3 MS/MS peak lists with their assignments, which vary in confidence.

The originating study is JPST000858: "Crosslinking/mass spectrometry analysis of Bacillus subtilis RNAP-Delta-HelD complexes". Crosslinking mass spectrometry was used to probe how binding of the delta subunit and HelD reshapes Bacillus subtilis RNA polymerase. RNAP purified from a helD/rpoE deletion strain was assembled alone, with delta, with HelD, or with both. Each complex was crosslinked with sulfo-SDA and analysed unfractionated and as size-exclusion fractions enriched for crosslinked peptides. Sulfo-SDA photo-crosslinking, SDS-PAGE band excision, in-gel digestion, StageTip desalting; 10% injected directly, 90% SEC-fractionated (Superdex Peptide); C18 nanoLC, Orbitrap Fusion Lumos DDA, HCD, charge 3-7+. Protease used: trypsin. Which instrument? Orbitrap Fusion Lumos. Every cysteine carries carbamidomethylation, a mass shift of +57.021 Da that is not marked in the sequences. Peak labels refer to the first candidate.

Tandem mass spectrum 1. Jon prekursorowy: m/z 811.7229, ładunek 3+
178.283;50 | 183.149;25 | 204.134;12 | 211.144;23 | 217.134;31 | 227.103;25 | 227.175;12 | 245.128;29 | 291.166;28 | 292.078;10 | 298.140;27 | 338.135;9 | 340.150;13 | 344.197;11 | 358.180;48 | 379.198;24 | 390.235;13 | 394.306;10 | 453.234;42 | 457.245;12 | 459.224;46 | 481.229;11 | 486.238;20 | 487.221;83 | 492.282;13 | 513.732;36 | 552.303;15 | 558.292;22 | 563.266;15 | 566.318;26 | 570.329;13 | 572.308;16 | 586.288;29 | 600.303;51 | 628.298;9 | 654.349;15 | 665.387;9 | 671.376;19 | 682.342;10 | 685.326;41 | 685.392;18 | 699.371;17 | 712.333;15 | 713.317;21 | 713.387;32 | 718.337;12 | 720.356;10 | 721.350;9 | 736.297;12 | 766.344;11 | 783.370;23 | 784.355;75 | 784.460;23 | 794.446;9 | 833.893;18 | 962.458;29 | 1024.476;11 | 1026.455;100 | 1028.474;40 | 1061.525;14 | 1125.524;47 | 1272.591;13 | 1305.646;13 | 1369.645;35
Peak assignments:
y(2) +GK: 204.134
y(3) +S: 291.166
y(4) +V: 390.235
y(6) +EY: 682.342
b(4): 379.198
b(5) +L: 492.282
y(10)-18: 1026.455
y(10)-18^2+: 513.732
y(11)-18: 1125.524
y(11)-18^2+: 563.266
internal PLM[+15.9949]: 358.180
internal VPLM[+15.9949]: 457.245
internal PLM[+15.9949]Q: 486.238
internal PLM[+15.9949]QPE: 712.333
Possible identities:
#1 [-17.0265]-QAVPLM[+15.9949]QPESPIVGTGM[+15.9949]EYVSGK - 80%
#2 other - 20%

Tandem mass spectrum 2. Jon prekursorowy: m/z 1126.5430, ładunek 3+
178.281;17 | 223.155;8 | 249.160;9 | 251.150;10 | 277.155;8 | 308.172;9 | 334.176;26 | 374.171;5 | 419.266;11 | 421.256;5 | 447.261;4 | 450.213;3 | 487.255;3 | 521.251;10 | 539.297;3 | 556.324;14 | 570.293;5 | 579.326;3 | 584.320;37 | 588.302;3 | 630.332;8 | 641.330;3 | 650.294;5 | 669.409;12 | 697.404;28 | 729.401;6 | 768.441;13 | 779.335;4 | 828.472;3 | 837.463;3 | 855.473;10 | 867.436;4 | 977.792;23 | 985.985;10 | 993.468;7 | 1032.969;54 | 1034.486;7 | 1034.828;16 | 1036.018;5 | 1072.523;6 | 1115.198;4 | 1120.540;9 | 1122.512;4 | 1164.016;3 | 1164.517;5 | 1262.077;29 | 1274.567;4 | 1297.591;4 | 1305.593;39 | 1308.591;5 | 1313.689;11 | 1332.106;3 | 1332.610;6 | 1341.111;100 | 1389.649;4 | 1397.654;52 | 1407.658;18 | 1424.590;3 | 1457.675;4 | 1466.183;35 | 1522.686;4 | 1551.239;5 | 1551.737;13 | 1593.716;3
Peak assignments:
y(4): 450.213
y(5) +A: 521.251
y(6) +E: 650.294
y(7) +E: 779.335
y(9) +TL: 993.468
y(10) +E: 1122.512
y(11) +W: 1308.591
y(12) +V: 1407.658
y(13) +D: 1522.686
y(18)^2+: 1032.969
y(20)^2+ +FD: 1164.016
y(22)^2+ +PV: 1262.077
y(23)^2+ +S: 1305.593
y(24)^2+ +A: 1341.111
y(25)^2+ +I: 1397.654
y(26)^2+ +H: 1466.183
y(28)^2+ +GI: 1551.239
b(2) +YL: 277.155
b(3) +G: 334.176
b(4) +I: 447.261
b(5) +H: 584.320
b(6) +I: 697.404
b(7) +A: 768.441
b(8) +S: 855.473
b(12): 1313.689
b(18)^2+: 985.985
y(12)-18: 1389.649
y(24)-18^2+: 1332.106
y(24)-17^2+: 1332.610
y(26)-17^2+: 1457.675
b(8)-18: 837.463
a(2): 249.160
a(4): 419.266
a(5): 556.324
a(6): 669.409
prec-18^3+: 1120.540
internal IH-28: 223.155
internal IH: 251.150
internal GIH: 308.172
internal LGIH: 421.256
y(20)^2+ iso1: 1164.517
y(28)^2+ iso1: 1551.737
Possible identities:
#1 YLGIHIASPVFDGAREEDVWETLEEAGMSR - 99%
Modified residues: none
Intensity explained: 83%
Stretches of unproven order: Y1-L2, P9-V10, F11-D12, G13-E17, T22-L23, G27-R30

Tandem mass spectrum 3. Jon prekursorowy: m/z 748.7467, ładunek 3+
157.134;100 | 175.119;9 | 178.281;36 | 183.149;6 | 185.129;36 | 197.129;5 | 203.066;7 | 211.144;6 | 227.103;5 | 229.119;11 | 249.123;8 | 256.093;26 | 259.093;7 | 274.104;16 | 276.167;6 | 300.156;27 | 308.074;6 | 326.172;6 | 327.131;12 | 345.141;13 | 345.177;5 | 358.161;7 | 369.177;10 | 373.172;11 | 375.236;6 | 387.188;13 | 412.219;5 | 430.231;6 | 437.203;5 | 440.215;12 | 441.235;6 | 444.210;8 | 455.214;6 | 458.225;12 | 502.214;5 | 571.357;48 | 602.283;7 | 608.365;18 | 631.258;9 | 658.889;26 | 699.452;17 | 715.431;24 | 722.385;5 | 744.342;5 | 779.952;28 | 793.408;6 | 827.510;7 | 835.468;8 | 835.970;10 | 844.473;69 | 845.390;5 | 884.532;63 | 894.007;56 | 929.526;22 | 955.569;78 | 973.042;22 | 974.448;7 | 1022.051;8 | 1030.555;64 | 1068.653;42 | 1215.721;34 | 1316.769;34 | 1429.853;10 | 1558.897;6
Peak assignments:
y(1) +R: 175.119
y(2) +T: 276.167
y(3) +V: 375.236
y(5) +PV: 571.357
y(6) +K: 699.452
y(7) +Q: 827.510
y(8) +G: 884.532
y(9) +A: 955.569
y(10) +I: 1068.653
y(11) +F: 1215.721
y(11)^2+: 608.365
y(12) +T: 1316.769
y(12)^2+: 658.889
y(13) +L: 1429.853
y(13)^2+: 715.431
y(14) +E: 1558.897
y(14)^2+: 779.952
y(15)^2+ +E: 844.473
y(16)^2+ +V: 894.007
y(17)^2+ +A: 929.526
y(18)^2+ +S: 973.042
y(19)^2+ +D: 1030.555
b(2) +AI: 185.129
b(3) +D: 300.156
b(4) +S: 387.188
b(5) +A: 458.225
y(15)-18^2+: 835.468
y(19)-17^2+: 1022.051
b(4)-18: 369.177
b(5)-18: 440.215
a(2): 157.134
a(5): 430.231
internal PV: 197.129
internal DS: 203.066
internal ID: 229.119
internal TF: 249.123
internal DSA-18: 256.093
internal EE: 259.093
internal DSA: 274.104
internal VEE: 358.161
internal DSAV: 373.172
y(15)-18^2+ iso1: 835.970
Possible identities:
#1 AIDSAVEELTFIAGQKPVVTR - 99%
Modified residues: none
Intensity explained: 85%
Stretches of unproven order: A1-I2, P17-V18